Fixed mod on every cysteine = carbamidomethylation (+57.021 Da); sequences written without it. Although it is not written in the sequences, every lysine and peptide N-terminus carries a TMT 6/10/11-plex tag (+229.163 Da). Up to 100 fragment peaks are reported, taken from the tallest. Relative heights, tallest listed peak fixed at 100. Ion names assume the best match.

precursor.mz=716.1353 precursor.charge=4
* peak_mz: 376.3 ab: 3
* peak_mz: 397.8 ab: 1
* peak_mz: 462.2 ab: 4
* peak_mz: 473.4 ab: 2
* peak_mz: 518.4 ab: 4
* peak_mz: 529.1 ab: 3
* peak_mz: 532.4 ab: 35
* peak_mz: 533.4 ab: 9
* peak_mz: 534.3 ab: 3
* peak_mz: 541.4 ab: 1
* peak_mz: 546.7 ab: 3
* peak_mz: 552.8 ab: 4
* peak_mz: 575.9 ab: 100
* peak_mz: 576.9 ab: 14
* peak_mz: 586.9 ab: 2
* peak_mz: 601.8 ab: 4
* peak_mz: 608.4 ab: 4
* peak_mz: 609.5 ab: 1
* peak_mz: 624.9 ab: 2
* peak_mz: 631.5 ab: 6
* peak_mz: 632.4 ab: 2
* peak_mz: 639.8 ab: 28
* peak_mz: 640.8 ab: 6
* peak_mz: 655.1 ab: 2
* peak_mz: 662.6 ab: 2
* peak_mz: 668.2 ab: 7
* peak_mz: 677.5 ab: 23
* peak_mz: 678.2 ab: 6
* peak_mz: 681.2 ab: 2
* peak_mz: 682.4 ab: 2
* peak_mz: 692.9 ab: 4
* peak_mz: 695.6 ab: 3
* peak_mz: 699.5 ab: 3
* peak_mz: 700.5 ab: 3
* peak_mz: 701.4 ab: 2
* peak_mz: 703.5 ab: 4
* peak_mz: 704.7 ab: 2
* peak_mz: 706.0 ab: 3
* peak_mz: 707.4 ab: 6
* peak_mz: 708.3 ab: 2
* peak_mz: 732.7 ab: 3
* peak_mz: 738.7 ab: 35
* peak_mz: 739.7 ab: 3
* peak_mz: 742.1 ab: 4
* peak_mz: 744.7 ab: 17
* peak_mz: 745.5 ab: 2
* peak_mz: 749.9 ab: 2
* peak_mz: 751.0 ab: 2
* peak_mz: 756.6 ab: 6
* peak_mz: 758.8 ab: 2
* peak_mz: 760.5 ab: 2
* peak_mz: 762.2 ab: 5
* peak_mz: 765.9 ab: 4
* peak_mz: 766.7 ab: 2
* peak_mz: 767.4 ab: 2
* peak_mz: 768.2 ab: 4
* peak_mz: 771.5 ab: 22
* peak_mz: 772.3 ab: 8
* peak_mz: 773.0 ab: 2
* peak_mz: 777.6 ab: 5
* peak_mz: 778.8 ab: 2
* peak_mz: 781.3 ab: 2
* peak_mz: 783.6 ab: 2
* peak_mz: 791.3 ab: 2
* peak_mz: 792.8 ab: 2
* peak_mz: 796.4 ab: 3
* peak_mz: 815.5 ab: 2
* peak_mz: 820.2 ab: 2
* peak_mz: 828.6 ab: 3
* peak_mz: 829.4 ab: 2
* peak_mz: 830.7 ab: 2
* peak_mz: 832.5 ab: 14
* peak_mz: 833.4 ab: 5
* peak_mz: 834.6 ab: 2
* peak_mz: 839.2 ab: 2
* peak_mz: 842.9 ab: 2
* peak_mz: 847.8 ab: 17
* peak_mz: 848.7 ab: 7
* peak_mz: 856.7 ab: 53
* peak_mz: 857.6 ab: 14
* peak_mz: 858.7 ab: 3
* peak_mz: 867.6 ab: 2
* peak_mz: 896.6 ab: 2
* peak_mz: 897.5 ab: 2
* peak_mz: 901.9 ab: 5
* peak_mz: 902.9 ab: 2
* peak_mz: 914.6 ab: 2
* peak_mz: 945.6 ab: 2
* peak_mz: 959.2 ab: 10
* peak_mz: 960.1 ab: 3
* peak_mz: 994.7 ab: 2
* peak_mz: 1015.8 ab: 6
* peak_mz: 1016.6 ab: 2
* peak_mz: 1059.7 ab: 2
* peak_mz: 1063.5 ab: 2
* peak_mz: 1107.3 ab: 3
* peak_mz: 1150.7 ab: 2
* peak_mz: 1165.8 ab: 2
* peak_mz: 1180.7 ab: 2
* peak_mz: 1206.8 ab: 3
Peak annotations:
532.4: y4
533.4: y4 13C
575.9: b8²⁺
608.4: b3
609.5: b3 13C
631.5: y5
632.4: y5 13C
639.8: y11²⁺ or b15³⁺
677.5: b16³⁺
700.5: y6-H2O
701.4: y6-H2O 13C
744.7: b18³⁺
832.5: y7
833.4: y7 13C
847.8: y15-H2O²⁺ or y15-NH3²⁺
856.7: y15²⁺
945.6: y8
959.2: b15²⁺
1059.7: y9
1150.7: b8
1206.8: y10
Proposed sequence: QIHGEQLDPHVTAFNLNSVPFIR
Chance of being right: 99%
Molecular formula: C127[13C]4H202N35[15N]O36
Error: -2.3 ppm
Intensity explained: 53%
Bond coverage: 8 of 22
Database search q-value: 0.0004
Organism: Homo sapiens

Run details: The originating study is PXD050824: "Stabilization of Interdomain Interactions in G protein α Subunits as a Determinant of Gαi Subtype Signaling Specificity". Source organism: Homo sapiens. Digested with trypsin. Spectra were acquired by CID fragmentation; the instrument was Orbitrap Fusion. Low-resolution MS/MS; allow 0.5 m/z on fragment masses.